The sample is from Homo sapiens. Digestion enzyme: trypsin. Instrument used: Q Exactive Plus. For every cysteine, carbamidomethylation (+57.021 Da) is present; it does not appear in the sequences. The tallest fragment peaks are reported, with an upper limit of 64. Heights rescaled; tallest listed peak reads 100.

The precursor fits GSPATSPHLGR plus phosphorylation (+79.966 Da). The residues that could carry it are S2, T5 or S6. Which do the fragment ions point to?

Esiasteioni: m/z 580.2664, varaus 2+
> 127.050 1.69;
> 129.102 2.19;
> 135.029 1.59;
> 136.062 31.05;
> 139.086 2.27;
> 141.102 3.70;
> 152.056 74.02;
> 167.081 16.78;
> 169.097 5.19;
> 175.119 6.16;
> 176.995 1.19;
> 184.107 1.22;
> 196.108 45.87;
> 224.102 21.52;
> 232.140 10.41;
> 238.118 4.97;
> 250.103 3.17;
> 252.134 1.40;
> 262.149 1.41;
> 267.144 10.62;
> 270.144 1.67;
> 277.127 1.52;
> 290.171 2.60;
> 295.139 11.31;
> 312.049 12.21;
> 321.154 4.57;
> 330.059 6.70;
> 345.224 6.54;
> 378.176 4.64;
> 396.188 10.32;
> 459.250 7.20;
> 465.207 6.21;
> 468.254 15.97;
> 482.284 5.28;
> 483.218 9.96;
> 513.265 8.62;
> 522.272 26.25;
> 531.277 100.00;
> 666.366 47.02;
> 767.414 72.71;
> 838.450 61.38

y9^2 at 468.254, y7 at 767.414 and y8 at 838.450 will fit S2 but will not fit T5. A modification at S2 accounts for y6 at 666.366, y7 at 767.414 and y8 at 838.450, whereas one at S6 does not. It sits on S2: GS(ph)PATSPHLGR.

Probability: 99%
Marked peaks:
- 531.277: parent-H3PO4^2
- 767.414: y7
- 838.450: y8
- 666.366: y6
- 224.102: b3-H3PO4
- 468.254: y9^2
- 295.139: b4-H3PO4
- 232.140: y2
- 396.188: b5-H3PO4
- 483.218: b6-H3PO4
- 459.250: y9-H2O^2
- 345.224: y3
- 175.119: y1
- 482.284: y4
- 169.097: int PA
- 141.102: int PA-CO
- 290.171: y5^2
- 127.050: b2-H3PO4
- 270.144: int PAT
- 252.134: int PAT-H2O